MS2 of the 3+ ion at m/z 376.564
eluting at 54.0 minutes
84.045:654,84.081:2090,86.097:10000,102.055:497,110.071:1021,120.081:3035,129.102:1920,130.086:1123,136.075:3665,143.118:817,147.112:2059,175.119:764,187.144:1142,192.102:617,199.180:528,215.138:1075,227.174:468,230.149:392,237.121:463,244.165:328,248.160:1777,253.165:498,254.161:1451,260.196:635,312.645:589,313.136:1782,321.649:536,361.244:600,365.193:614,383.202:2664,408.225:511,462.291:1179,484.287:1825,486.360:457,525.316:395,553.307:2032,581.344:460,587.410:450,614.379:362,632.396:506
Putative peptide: RPELGLTLTK [0.99]
Molecular formula: C50H90N14O15
Monoisotopic mass: 1126.6710 Da
Bonds covered: 8 of 9
Protein's organism: Homo sapiens
Measured neutral mass: 1126.670 Da
Marked peaks:
* 84.045 = Imm-E-H2O
* 84.081 = Imm-K-NH3
* 86.097 = Imm-L/I
* 102.055 = Imm-E
* 129.102 = y1-H2O
* 130.086 = y1-NH3
* 147.112 = y1
* 187.144 = internal-LT-CO
* 215.138 = internal-LT
* 230.149 = y2-H2O
* 248.160 = y2
* 254.161 = b2
* 361.244 = y3
* 365.193 = b3-H2O
* 383.202 = b3
* 462.291 = y4
* 525.316 = a5
* 553.307 = b5
* 614.379 = y6-H2O
* 632.396 = y6

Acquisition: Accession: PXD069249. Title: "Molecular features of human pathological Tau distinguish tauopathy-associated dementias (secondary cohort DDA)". The sample is from Homo sapiens. Recorded for this sample: material: brain tissue, Brodmann area 39; extract: sarkosyl-insoluble fraction; clinical group: progressive supranuclear palsy. The proteins had been digested by trypsin. The instrument was Q Exactive HF, and the fragmentation method was HCD.